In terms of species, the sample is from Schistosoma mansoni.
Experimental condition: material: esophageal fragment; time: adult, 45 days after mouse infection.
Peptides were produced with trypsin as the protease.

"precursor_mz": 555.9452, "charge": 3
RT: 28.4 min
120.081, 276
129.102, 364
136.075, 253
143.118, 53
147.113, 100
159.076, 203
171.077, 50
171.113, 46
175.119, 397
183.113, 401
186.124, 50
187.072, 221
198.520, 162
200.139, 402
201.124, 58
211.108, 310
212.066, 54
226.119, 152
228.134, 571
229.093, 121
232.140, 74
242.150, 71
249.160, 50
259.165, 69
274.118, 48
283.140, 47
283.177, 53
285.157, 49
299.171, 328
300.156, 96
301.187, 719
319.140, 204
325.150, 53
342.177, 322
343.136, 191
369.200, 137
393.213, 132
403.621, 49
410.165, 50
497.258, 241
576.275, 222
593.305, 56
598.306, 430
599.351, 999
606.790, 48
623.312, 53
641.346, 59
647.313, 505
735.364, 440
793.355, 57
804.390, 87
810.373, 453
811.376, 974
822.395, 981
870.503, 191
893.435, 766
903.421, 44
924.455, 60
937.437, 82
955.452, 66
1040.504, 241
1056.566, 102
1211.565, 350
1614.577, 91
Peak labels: 120.08 Imm-F, 143.12 int IG-CO, 159.08 int AS, 171.11 int IG, 175.12 y1, 200.14 a2, 211.11 b2-NH3, 228.13 b2, 229.09 int NN, 285.16 int NIG, 319.14 int GNF, 325.15 b3-NH3, 342.18 b3, 369.20 y3, 497.26 y4, 598.31 y5, 735.36 y6, 804.39 y7-H2O, 822.40 y7, 893.44 y8, 1040.50 y9, 1211.57 y11
Proposed peptide: LNNIGNFASHTQGHR
Confidence in the match: 99%
Formula: C70H108N26O22
Backbone bonds with an ion: 11 of 14
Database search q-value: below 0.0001
Precursor neutral mass: 1664.814 Da
Stretches of unproven order: L1-N2, G5-N6, G13-H14